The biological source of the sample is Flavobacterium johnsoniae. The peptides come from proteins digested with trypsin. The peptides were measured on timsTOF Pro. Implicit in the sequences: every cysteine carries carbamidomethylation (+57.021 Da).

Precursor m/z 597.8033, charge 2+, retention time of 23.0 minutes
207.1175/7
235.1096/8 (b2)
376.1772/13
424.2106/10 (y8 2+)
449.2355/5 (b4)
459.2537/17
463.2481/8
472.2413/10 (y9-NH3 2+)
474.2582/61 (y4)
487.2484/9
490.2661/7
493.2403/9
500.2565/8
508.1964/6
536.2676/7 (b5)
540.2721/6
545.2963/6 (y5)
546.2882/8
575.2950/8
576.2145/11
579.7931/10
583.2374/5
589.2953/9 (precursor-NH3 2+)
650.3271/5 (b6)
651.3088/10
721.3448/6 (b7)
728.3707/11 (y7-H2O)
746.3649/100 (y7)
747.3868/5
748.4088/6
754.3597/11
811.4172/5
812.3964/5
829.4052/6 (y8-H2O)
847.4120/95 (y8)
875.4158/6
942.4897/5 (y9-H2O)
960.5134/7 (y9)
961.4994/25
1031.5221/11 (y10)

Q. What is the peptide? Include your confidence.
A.
#1 YALTSNAPETK - confident, 99%

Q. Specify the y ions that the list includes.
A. y4, y5, y7, y8, y9 and y10.

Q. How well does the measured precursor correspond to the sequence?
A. m/z calculated: 597.8037. Resulting error: -0.6 ppm.

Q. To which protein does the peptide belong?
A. Methionine--tRNA ligase (metG, A5FLM7), residues 363 to 373.

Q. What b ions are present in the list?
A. b2, b4, b5, b6 and b7.